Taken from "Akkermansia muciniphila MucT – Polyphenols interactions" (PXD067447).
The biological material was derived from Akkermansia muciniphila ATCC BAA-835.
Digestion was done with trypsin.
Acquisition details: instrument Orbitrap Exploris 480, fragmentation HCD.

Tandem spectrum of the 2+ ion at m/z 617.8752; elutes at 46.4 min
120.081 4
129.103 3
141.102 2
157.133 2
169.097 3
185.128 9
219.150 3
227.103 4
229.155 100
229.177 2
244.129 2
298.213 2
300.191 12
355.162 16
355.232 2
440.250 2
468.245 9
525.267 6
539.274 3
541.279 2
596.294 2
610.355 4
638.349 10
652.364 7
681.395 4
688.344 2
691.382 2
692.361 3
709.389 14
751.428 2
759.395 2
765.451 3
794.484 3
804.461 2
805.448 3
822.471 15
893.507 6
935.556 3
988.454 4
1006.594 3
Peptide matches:
1. IALPEQLGIAPL - 0.99
Mods: none; Calculated monoisotopic mass: 1233.7333 Da; Precursor error: +2.1 ppm; Intensity explained: 75%; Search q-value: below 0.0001; Protein: Methionine aminopeptidase (map, B2UQN2)
Matched peaks:
y2+ 229.155
PEQ internal 355.162
b8+ 822.471
y3+ 300.191
PEQLGI internal 638.349
b2+ 185.128
LPEQ internal 468.245
b6+ 652.364
PEQLG internal 525.267
PE internal 227.103
AP internal 169.097
b9+ 935.556
b8-NH3+ 805.448
b7+ 765.451
b10+ 1006.594
AP-CO internal 141.102
a2+ 157.133
b8-H2O+ 804.461
LGIA internal 355.232
b3+ 298.213